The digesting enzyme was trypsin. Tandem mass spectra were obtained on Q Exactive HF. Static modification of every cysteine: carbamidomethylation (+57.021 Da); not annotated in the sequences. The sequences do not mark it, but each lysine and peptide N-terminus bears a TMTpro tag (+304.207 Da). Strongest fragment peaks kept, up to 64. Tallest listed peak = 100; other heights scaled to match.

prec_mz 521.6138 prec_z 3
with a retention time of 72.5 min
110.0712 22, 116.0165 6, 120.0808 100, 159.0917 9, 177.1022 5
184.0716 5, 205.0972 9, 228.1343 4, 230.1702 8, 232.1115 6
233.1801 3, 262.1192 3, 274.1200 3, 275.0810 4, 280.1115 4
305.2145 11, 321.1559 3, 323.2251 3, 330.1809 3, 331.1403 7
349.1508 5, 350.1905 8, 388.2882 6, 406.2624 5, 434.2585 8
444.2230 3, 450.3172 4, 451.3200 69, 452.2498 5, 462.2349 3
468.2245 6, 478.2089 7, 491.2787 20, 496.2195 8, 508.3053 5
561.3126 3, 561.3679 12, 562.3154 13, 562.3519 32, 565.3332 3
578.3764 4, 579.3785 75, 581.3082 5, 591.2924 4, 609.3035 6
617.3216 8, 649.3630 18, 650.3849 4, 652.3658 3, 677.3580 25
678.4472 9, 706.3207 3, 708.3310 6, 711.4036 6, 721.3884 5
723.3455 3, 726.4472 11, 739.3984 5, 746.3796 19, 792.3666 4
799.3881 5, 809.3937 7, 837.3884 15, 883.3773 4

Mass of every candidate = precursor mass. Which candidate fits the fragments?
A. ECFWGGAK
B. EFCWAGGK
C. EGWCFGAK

Choice C, EGWCFGAK.

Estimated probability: 0.99
Ion assignments: y1 = 451.3200, y3 = 579.3785, y4 = 726.4472, b1 = 434.2585, b2 = 491.2787, b3 = 677.3580, b4 = 837.3884, y3-18 = 561.3679, y3-17 = 562.3519, a1 = 406.2624, a3 = 649.3630, a4 = 809.3937, int(FG-28) = 177.1022, int(FG) = 205.0972, immonium F = 120.0808, immonium W = 159.0917, intact tag = 305.2145